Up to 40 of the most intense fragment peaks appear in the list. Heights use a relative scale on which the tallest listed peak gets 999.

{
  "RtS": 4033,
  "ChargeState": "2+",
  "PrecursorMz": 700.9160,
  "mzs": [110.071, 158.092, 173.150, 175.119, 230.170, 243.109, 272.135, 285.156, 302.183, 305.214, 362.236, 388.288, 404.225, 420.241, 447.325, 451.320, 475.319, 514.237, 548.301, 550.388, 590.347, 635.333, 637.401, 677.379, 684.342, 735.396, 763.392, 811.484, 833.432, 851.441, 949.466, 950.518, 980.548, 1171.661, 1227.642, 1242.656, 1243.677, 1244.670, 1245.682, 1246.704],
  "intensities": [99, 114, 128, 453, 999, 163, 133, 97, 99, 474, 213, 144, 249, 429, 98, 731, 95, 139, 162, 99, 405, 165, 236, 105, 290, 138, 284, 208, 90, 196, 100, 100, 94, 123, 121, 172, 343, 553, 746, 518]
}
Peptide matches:
#1 [TMTpro]-GIDSSSVK[TMTpro], very strong
Theoretical neutral mass: 1399.8168 Da | Error: +0.5 ppm | Cleavages seen: 6 of 7 | Organism: Homo sapiens | Precursor neutral mass: 1399.817 Da | Order taken from the database: none
Marked peaks: 305.214 whole tag, 362.236 b(1), 447.325 a(2), 451.320 y(1), 475.319 b(2), 550.388 y(2), 590.347 b(3), 677.379 b(4), 811.484 y(5), 833.432 b(6)-H2O, 851.441 b(6), 950.518 b(7)

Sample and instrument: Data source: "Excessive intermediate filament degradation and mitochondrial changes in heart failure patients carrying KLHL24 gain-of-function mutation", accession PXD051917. The specimen is from Homo sapiens. The proteins underwent trypsin digestion. Instrument: Orbitrap Exploris 480, HCD.